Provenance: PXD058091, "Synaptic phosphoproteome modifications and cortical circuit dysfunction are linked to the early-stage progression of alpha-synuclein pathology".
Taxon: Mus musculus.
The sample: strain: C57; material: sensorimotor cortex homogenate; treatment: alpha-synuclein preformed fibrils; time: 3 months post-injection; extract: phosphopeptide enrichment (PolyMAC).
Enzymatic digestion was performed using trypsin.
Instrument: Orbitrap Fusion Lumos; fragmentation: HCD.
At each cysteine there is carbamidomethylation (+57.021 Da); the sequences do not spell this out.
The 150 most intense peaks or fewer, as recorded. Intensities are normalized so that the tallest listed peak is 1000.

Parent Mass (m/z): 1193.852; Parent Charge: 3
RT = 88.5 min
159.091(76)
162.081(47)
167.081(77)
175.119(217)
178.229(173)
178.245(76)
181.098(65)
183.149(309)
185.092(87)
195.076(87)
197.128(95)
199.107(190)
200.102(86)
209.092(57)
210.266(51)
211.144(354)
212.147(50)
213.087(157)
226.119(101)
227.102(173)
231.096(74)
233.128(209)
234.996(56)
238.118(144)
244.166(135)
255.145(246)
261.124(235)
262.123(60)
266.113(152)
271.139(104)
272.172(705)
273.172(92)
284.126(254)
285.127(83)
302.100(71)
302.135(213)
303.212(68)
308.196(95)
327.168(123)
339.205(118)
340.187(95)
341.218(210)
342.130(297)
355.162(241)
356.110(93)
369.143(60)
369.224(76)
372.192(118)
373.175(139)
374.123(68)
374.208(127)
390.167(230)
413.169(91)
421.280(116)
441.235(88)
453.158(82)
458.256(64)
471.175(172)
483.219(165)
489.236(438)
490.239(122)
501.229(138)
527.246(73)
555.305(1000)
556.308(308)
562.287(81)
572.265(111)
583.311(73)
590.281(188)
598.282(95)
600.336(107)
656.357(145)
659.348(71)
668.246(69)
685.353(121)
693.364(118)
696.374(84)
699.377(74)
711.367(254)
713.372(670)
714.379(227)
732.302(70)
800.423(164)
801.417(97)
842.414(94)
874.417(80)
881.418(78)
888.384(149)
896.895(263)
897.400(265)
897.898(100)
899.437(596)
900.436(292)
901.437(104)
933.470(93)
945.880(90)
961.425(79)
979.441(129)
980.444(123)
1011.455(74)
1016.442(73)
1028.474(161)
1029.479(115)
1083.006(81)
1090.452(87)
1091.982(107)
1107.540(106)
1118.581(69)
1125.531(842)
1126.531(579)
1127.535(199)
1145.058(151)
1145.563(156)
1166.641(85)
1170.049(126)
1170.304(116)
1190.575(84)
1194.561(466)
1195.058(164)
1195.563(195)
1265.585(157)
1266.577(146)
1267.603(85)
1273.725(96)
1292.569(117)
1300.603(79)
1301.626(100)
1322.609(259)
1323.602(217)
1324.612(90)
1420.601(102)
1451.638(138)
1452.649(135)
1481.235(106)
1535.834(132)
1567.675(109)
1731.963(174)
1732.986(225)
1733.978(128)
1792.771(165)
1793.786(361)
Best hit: ETAAQPLPLYDTPYEPEDEGAS[Phospho]PEGEGTPWPR - confident
Monoisotopic mass: 3578.5403 Da | Bond coverage: 16 of 31 | From protein: SH2 domain-containing adapter protein F (Shf, Q8CG80) | Precursor neutral mass: 3578.534 Da | Stretches of unproven order: E1-T2, P8-E15, P16-S22, P29-W30
Fragment annotation: 175.119 y(1); 272.172 y(2); 555.305 y(4); 656.357 y(5); 713.372 y(6); 842.414 y(7); 899.437 y(8); 1028.474 y(9); 1125.531 y(10); 945.880 y(17)^2; 231.096 b(2); 302.135 b(3); 373.175 b(4); 501.229 b(5); 598.282 b(6); 711.367 b(7); 255.145 y(2)-NH3; 881.418 y(8)-H2O; 1011.455 y(9)-NH3; 1265.585 y(12)-H3PO4; 1322.609 y(13)-H3PO4; 1792.771 y(17)-H3PO4; 896.895 y(17)-H3PO4^2; 213.087 b(2)-H2O; 284.126 b(3)-H2O; 355.162 b(4)-H2O; 483.219 b(5)-H2O; 181.098 int(TP-H2O); 183.149 int(PL-CO); 199.107 int(TP); 200.102 int(AQ); 209.092 int(EP-H2O); 211.144 int(PL); 226.119 int(QP); 227.102 int(EP); 233.128 int(PY-CO); 261.124 int(PY); 271.139 int(AAQ); 302.100 int(DEG); 308.196 int(PLP); 339.205 int(QPL); 342.130 int(PED); 374.208 int(PLY); 390.167 int(PYE); 413.169 int(PEGE); 421.280 int(PLPL); 471.175 int(EPED); 489.236 int(PLYD); 590.281 int(PLYDT); 159.091 imm W; 212.147 int(PL) iso1; 273.172 y(2) iso1; 285.127 b(3)-H2O iso1; 490.239 int(PLYD) iso1; 556.308 y(4) iso1; 714.379 y(6) iso1; 897.400 y(17)-H3PO4^2 iso1; 897.898 y(17)-H3PO4^2 iso2; 900.436 y(8) iso1; 901.437 y(8) iso2; 1029.479 y(9) iso1; 1126.531 y(10) iso1; 1127.535 y(10) iso2; 1323.602 y(13)-H3PO4 iso1; 1324.612 y(13)-H3PO4 iso2